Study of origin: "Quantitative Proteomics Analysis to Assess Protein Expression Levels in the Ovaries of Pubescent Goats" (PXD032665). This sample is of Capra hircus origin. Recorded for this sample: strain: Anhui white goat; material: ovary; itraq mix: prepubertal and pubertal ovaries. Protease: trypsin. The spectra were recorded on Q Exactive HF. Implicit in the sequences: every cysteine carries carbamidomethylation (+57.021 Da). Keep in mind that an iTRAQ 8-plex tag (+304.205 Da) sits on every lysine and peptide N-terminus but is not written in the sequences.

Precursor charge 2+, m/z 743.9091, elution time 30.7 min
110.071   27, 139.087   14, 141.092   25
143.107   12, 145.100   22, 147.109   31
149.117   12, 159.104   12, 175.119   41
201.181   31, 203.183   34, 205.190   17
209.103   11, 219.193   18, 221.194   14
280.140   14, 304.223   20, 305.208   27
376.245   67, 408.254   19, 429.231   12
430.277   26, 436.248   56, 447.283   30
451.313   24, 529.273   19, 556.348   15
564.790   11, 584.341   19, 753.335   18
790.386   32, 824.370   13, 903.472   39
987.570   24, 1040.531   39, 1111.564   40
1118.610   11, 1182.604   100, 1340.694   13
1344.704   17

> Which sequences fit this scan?
AAHLCAEAALR
Chance of being right: 99%

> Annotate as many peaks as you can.
immonium H (110.071), y1 (175.119), internal AH (209.103), b1 (376.245), b5^2 (429.231), y4 (430.277), b2 (447.283), b7^2 (529.273), a3 (556.348), b8^2 (564.790), b3 (584.341), y7 (790.386), y8 (903.472), y9 (1040.531), y10 (1111.564)